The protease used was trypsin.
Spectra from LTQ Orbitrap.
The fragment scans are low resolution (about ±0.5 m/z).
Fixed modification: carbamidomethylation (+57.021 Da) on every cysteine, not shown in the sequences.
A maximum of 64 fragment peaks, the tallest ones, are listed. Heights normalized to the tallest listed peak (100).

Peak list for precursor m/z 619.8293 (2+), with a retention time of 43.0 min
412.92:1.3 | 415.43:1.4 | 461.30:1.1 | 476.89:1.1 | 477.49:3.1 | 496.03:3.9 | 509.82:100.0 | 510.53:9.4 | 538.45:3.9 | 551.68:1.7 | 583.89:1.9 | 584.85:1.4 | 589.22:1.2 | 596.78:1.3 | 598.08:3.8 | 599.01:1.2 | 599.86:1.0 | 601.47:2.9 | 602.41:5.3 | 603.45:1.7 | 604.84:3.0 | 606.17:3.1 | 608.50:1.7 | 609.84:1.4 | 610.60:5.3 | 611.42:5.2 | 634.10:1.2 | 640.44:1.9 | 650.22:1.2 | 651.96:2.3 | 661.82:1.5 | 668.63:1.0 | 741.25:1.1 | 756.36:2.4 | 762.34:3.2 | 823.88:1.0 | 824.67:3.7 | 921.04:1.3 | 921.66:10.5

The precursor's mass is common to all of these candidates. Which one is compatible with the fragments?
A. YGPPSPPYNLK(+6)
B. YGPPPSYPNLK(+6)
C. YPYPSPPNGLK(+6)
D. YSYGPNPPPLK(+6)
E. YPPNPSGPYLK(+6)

Final answer: B, YGPPPSYPNLK(+6). Matched b and y ions: 9 for A, 11 for B, 2 for C, 2 for D and 1 for E.

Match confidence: 99%
Ions assigned:
* 509.82 = y9++
* 921.66 = y8
* 538.45 = y10++
* 824.67 = y7
* 762.34 = b7
* 477.49 = y4